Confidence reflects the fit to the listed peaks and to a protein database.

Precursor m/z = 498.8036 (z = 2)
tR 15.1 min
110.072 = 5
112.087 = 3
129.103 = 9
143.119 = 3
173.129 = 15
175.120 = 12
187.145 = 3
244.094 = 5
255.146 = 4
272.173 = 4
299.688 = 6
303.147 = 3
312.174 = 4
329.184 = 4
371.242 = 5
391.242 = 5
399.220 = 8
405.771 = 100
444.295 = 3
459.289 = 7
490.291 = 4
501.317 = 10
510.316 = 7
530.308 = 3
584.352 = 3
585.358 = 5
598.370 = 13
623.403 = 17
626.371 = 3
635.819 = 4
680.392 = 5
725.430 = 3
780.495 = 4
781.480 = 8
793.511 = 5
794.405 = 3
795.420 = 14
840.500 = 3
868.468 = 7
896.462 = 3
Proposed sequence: ADGILRVPR
Posterior probability: 99%
Chemical formula: C43H77N15O12; Mass error: +5.0 ppm; Explained intensity: 55%; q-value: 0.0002; Protein match: Molybdopterin molybdenumtransferase (DEACI_1417, A0A8S0W7T0); Location: 372-380; Protein's organism: Acididesulfobacillus acetoxydans; Residues whose order the peaks leave open: A1-D2, I4-R6
Peak labels: 112.09 (imm R-NH3), 175.12 (y1), 244.09 (b3), 255.15 (y2-NH3), 272.17 (y2), 371.24 (y3), 405.77 (y7 2+), 490.29 (parent-NH3 2+), 510.32 (y4-NH3), 598.37 (a6), 623.40 (y5-NH3), 626.37 (b6), 725.43 (b7), 793.51 (y7-NH3)

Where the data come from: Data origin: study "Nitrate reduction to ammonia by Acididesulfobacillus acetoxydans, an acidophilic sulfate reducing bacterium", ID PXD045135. Source species: Acididesulfobacillus acetoxydans. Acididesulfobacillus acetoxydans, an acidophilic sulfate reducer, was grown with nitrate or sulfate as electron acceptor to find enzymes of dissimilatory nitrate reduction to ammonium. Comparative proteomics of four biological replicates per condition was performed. Conditions of this sample: strain: DSM 29876; material: cells; medium: anoxic basal medium with glycerol and yeast extract; time: mid-exponential phase; treatment: sulfate as electron acceptor (20 mM sulfate). Proteolysis was carried out with trypsin. Mass spectrometer: Orbitrap Exploris 480. Fragmentation method: HCD.